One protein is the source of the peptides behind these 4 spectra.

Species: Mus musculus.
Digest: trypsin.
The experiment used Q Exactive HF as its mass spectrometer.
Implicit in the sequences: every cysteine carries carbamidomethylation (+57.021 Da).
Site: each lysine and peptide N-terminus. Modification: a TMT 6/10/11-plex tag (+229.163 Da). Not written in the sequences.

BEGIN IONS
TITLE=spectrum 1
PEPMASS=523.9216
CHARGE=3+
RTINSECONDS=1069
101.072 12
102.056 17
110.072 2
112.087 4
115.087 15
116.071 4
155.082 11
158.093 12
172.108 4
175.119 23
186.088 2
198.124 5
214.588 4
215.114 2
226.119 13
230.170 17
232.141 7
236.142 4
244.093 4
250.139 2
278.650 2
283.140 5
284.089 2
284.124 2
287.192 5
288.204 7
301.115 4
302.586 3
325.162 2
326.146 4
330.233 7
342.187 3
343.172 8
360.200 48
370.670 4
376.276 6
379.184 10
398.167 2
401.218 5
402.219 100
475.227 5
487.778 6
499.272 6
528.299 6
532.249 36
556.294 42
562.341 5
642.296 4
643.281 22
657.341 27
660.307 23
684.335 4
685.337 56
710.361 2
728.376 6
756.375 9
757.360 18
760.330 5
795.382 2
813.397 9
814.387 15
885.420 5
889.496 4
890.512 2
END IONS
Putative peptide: GDPGEAGPQGDQGR
Probability: 0.99
Could also be: n/a
Fragment assignments: 101.072 -> Imm-Q, 102.056 -> Imm-E, 112.087 -> Imm-R-NH3, 155.082 -> int(PG), 158.093 -> y1-NH3, 175.119 -> y1, 186.088 -> int(QG), 198.124 -> int(PQ-CO), 215.114 -> y2-NH3, 226.119 -> int(PQ), 230.170 -> tag ion, 232.141 -> y2, 244.093 -> int(DQ), 283.140 -> int(GPQ), 284.124 -> int(PGE), 287.192 -> b1, 301.115 -> int(QGD), 342.187 -> y3-H2O, 343.172 -> y3-NH3, 360.200 -> y3, 370.670 -> y7-NH3(2+), 379.184 -> y7(2+), 398.167 -> int(PQGD), 402.219 -> b2, 475.227 -> y4, 499.272 -> b3, 528.299 -> a4, 532.249 -> y5, 556.294 -> b4, 643.281 -> y6-NH3, 657.341 -> a5, 660.307 -> y6, 685.337 -> b5, 728.376 -> a6, 756.375 -> b6, 757.360 -> y7, 795.382 -> b7-H2O, 813.397 -> b7, 814.387 -> y8, 885.420 -> y9

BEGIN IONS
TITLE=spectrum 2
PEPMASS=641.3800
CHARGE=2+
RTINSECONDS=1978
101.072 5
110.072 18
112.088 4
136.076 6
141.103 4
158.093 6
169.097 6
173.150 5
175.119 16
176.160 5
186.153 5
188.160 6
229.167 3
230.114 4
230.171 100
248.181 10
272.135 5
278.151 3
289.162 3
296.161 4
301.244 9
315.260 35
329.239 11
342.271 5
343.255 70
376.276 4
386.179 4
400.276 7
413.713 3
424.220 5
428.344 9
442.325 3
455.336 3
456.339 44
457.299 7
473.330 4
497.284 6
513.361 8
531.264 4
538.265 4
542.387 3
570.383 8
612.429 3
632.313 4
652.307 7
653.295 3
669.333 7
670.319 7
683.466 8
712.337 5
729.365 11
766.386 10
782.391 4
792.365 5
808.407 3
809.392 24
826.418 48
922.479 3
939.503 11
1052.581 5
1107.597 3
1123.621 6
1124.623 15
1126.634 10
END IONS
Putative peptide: LLPPTQNNR
Probability: 0.99
Could also be: n/a
Fragment assignments: 101.072 -> Imm-Q, 112.088 -> Imm-R-NH3, 158.093 -> y1-NH3, 175.119 -> y1, 230.114 -> int(TQ), 230.171 -> tag ion, 272.135 -> y2-NH3, 278.151 -> int(PPT-H2O), 289.162 -> y2, 296.161 -> int(PPT), 315.260 -> a1, 343.255 -> b1, 386.179 -> y3-NH3, 413.713 -> y7(2+), 424.220 -> int(PPTQ), 428.344 -> a2, 456.339 -> b2, 531.264 -> y4, 538.265 -> int(PPTQN), 632.313 -> y5, 652.307 -> int(PPTQNN), 712.337 -> y6-NH3, 729.365 -> y6, 808.407 -> y7-H2O, 809.392 -> y7-NH3, 826.418 -> y7, 922.479 -> y8-NH3, 939.503 -> y8

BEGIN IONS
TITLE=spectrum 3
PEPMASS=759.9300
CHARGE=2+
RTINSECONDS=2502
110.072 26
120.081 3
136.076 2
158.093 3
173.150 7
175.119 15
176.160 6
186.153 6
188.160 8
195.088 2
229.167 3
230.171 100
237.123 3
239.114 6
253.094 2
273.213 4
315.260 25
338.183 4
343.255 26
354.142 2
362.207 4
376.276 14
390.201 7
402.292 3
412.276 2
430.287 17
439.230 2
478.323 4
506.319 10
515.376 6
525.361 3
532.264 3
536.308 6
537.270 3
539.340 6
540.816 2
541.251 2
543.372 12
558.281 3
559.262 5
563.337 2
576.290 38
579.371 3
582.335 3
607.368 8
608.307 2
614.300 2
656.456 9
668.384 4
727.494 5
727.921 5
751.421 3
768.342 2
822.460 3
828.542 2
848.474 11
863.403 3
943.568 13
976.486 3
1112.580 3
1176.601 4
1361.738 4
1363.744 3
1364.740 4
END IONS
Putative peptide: LSIIATDHTYR
Probability: 0.99
Could also be: n/a
Fragment assignments: 110.072 -> Imm-H, 136.076 -> Imm-Y, 158.093 -> y1-NH3, 175.119 -> y1, 230.171 -> tag ion, 239.114 -> int(HT), 253.094 -> int(DH), 315.260 -> a1, 338.183 -> y2, 343.255 -> b1, 354.142 -> int(TDH), 402.292 -> a2, 412.276 -> b2-H2O, 430.287 -> b2, 439.230 -> y3, 515.376 -> a3, 525.361 -> b3-H2O, 540.816 -> b8(2+), 543.372 -> b3, 558.281 -> y4-H2O, 559.262 -> y4-NH3, 576.290 -> y4, 582.335 -> b9-H2O(2+), 656.456 -> b4, 727.494 -> b5, 751.421 -> p-NH3(2+), 828.542 -> b6, 863.403 -> y7, 943.568 -> b7, 976.486 -> y8, 1176.601 -> y10

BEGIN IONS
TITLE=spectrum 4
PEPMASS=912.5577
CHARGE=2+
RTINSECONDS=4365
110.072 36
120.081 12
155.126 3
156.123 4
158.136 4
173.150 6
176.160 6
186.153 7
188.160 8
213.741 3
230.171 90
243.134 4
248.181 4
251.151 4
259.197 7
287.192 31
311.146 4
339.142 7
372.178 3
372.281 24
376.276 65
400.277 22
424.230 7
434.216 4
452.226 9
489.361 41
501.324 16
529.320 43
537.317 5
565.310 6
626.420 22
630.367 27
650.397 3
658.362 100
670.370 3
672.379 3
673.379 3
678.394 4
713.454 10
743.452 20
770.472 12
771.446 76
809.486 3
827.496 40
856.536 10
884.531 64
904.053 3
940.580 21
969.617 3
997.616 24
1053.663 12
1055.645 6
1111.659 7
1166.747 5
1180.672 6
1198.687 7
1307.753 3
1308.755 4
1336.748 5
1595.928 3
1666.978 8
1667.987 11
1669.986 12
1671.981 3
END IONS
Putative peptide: GLEELLIGGSHLK
Probability: 0.99
Could also be: n/a
Fragment assignments: 110.072 -> Imm-H, 230.171 -> tag ion, 243.134 -> int(LE), 251.151 -> int(HL), 259.197 -> a1, 287.192 -> b1, 339.142 -> int(GGSH), 372.178 -> int(LEE), 372.281 -> a2, 376.276 -> y1, 400.277 -> b2, 489.361 -> y2, 501.324 -> a3, 529.320 -> b3, 626.420 -> y3, 630.367 -> a4, 658.362 -> b4, 713.454 -> y4, 743.452 -> a5, 770.472 -> y5, 771.446 -> b5, 809.486 -> y6-H2O, 827.496 -> y6, 856.536 -> a6, 884.531 -> b6, 940.580 -> y7, 969.617 -> a7, 997.616 -> b7, 1053.663 -> y8, 1111.659 -> b9, 1166.747 -> y9, 1180.672 -> b10-H2O, 1198.687 -> b10

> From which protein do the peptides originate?
Collagen alpha-1(VI) chain (Col6a1, Q04857).

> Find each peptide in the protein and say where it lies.
GLEELLIGGSHLK (135-147), LSIIATDHTYR (199-209), GDPGEAGPQGDQGR (442-455), LLPPTQNNR (713-721).

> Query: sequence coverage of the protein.
47/1025 residues (5%).